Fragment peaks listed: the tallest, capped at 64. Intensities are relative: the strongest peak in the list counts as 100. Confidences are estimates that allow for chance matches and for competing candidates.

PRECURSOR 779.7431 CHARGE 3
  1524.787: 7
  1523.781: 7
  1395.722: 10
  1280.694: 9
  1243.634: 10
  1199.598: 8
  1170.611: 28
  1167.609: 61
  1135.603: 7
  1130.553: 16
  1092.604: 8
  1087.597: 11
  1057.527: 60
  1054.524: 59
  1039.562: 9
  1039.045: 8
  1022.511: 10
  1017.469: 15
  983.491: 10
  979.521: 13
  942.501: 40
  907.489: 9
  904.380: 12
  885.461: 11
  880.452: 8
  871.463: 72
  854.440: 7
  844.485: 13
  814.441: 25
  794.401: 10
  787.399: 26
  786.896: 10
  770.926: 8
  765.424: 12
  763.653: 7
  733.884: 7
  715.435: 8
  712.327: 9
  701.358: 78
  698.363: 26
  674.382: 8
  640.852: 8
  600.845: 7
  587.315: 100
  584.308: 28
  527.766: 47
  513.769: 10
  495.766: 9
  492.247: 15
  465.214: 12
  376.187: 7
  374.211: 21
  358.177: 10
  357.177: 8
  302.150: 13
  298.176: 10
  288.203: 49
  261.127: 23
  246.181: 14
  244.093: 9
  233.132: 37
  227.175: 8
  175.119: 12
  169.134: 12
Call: M[Oxidation]LLELTHEAIIDAGLNPSDLR, confident
Explained intensity: 71% | Bonds covered: 14 of 20 | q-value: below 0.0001
Peak assignments:
175.119  y1
227.175  int LL
233.132  a2
244.093  int DAG
261.127  b2
288.203  y2
357.177  int IDAG
374.211  b3
492.247  b8^2
527.766  b9^2
584.308  b10^2
587.315  y5
640.852  b11^2
698.363  b12^2
701.358  y6
733.884  b13^2
814.441  y7
854.440  b7
871.463  y8
942.501  y9
983.491  b8
1039.045  y19^2
1054.524  b9
1057.527  y10
1167.609  b10
1170.611  y11
1280.694  b11
1395.722  b12
1523.781  b14
1524.787  b14+i

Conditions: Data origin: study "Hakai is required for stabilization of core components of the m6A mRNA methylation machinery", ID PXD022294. The sample was obtained from Drosophila melanogaster. Conditions of this sample: strain: S2R+; material: cells; genotype: control knockdown (lacZ dsRNA). Digestion of the proteins employed trypsin. The measurements used Q Exactive Plus as the mass spectrometer and HCD for fragmentation.